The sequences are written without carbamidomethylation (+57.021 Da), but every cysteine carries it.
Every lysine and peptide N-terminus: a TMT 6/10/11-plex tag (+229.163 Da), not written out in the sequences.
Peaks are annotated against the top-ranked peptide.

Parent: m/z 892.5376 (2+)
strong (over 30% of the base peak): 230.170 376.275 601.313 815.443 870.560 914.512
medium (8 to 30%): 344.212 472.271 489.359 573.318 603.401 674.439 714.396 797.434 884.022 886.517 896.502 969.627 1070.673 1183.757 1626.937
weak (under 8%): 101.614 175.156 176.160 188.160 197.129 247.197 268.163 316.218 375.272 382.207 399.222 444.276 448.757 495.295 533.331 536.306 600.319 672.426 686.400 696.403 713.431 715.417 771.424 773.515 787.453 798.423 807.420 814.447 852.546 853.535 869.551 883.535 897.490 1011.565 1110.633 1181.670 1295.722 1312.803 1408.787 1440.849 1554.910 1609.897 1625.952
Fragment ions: 197.129 -> VP internal, 230.170 -> whole tag, 268.163 -> PVA internal, 316.218 -> a1+, 344.212 -> b1+, 376.275 -> y1+, 382.207 -> PVAN internal, 444.276 -> a2+, 472.271 -> b2+, 489.359 -> y2+, 495.295 -> PVANL internal, 573.318 -> a3+, 601.313 -> b3+, 603.401 -> y3+, 674.439 -> y4+, 686.400 -> a4+, 714.396 -> b4+, 787.453 -> a5+, 797.434 -> b5-H2O+, 798.423 -> b5-NH3+, 815.443 -> b5+, 853.535 -> y6-NH3+, 870.560 -> y6+, 883.535 -> prec-H2O++, 884.022 -> prec-NH3++, 886.517 -> a6+, 896.502 -> b6-H2O+, 897.490 -> b6-NH3+, 914.512 -> b6+, 969.627 -> y7+, 1011.565 -> b7+, 1070.673 -> y8+, 1110.633 -> b8+, 1181.670 -> b9+, 1183.757 -> y9+, 1295.722 -> b10+, 1312.803 -> y10+, 1408.787 -> b11+, 1440.849 -> y11+
Leading candidate: NQEITVPVANLK, 99%
Chemical formula: C74[13C]8H140N18[15N]2O23
Theoretical neutral mass: 1783.0609 Da
Precursor mass error: -0.2 ppm
Matched intensity: 88%
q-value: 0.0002
From protein: Nucleophosmin/nucleoplasmin 3 (NPM3, A0A8V0ZN24)
Taxon: Gallus gallus
Measured neutral mass: 1783.061 Da
Order taken from the database: none

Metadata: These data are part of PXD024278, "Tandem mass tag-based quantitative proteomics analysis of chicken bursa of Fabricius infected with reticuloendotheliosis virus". Biological source: Gallus gallus. Bursa ground in liquid nitrogen, TCA/acetone precipitation, SDS lysis, trypsin digestion, TMT labelling and pooling, high-pH reversed-phase fractionation into 6 fractions; nanoLC (EASY-nLC 1000) Q Exactive Plus DDA. The digesting enzyme was trypsin. The instrument in this experiment was Q Exactive Plus; ions were fragmented by HCD.